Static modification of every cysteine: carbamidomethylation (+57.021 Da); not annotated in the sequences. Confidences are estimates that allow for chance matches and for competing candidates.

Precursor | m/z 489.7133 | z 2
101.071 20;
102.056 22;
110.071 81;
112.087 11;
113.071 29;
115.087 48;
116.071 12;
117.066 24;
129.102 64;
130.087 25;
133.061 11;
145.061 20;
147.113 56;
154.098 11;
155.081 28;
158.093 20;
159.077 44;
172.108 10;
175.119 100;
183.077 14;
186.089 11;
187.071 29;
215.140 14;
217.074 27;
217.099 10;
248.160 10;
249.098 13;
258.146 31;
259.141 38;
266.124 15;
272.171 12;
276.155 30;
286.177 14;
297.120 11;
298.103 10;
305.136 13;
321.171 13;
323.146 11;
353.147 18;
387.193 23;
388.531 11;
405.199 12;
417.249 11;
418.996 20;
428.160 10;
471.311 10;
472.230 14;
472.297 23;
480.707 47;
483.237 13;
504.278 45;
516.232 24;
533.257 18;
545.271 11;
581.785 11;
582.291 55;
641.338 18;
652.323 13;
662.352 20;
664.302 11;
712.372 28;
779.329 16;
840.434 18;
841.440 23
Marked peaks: 147.113 = y1 +K; 276.155 = y2 +E; 405.199 = y3 +E; 533.257 = y4 +Q; 664.302 = y5 +M; 779.329 = y6 +D; 129.102 = y1-18; 130.087 = y1-17; 258.146 = y2-18; 387.193 = y3-18; 516.232 = y4-17; 183.077 = b2-17; 297.120 = b3-18; 298.103 = b3-17; 428.160 = b4-18; 101.071 = a1; 172.108 = a2; 480.707 = precursor-18^2+; 102.056 = imm. E
Best match: QADMQEEK (99%)
Formula: C38H63N11O17S
Calculated mass: 977.4124 Da
Precursor mass error: -0.4 ppm
Backbone bonds with an ion: 6 of 7
Protein's organism: Homo sapiens
Order taken from the database: Q1-A2

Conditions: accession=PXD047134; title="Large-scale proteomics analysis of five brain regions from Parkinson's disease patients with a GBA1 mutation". Taxon: Homo sapiens. Tissue lysed in 5% SDS, S-Trap digestion with trypsin, nanoUPLC C18 (T3 HSS) 150 min gradient, Q Exactive HFX, data-dependent acquisition Top20. The sample: material: brain tissue; clinical group: control. Peptides were produced with trypsin as the protease. Fragmented using HCD.